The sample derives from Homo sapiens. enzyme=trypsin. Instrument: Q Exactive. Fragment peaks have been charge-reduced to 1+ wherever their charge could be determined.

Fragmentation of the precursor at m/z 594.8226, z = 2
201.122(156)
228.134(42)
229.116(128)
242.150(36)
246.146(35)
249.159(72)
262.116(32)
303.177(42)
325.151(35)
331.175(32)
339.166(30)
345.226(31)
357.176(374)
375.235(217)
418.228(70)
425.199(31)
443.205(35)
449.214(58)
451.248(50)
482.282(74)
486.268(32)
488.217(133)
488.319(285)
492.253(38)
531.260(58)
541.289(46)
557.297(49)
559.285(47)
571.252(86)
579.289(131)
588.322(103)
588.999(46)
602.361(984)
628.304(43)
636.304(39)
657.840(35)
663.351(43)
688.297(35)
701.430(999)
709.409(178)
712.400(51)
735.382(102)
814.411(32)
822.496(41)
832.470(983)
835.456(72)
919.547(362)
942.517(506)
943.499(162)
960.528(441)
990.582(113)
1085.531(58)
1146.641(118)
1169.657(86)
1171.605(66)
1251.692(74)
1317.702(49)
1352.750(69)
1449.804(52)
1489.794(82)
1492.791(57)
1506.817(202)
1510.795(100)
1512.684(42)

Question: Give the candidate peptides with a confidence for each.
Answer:
1. DLQMVNISLR [almost certain]

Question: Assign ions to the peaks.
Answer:
* 375.235 = y3
* 488.319 = y4
* 602.361 = y5
* 701.430 = y6
* 832.470 = y7
* 960.528 = y8
* 229.116 = b2
* 357.176 = b3
* 488.217 = b4
* 814.411 = b7
* 942.517 = y8-H2O
* 943.499 = y8-NH3
* 339.166 = b3-H2O
* 201.122 = a2
* 228.134 = internal-NI
* 242.150 = internal-LQ

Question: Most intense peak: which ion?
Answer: The peak at m/z 701.430 is assigned to y6, which represents the last 6 residues (VNISLR), charge 1+.

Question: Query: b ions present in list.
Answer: b2, b3, b4 and b7.

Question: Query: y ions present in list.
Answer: y3, y4, y5, y6, y7 and y8.

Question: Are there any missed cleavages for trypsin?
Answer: It has none.